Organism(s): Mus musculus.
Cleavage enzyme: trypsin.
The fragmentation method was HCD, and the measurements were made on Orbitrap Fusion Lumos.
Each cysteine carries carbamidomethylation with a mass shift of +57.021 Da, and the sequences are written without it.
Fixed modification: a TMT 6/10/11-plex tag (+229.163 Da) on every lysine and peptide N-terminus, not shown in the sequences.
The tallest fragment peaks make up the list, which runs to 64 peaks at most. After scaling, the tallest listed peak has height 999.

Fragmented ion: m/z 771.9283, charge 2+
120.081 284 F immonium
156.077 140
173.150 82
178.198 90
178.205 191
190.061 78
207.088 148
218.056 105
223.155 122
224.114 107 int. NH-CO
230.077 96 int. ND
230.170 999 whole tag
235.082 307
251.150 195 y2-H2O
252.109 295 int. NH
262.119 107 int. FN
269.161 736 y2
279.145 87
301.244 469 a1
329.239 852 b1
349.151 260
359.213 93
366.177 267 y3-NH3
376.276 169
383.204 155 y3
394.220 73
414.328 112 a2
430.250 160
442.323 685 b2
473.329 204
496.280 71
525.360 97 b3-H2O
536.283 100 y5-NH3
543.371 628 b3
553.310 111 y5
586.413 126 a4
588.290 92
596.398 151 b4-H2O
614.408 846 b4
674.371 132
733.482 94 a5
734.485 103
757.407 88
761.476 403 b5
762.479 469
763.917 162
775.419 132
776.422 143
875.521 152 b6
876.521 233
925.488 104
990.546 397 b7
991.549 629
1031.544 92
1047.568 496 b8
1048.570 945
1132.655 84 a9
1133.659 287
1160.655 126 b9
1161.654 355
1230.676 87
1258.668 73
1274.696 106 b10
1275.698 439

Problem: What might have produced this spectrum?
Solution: VITAFNDGLNHL (confidence 0.99)

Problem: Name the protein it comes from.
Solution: Hemoglobin subunit beta-1 (Hbb-b1, P02088), residues 68 to 79; the same sequence is also encoded elsewhere (other genes: 2).

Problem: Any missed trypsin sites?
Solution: No site was missed.

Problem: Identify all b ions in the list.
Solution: b1, b2, b3, b4, b5, b6, b7, b8, b9 and b10.

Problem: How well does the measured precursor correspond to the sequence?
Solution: Against the calculated m/z of 771.9275, the error is +1.0 ppm.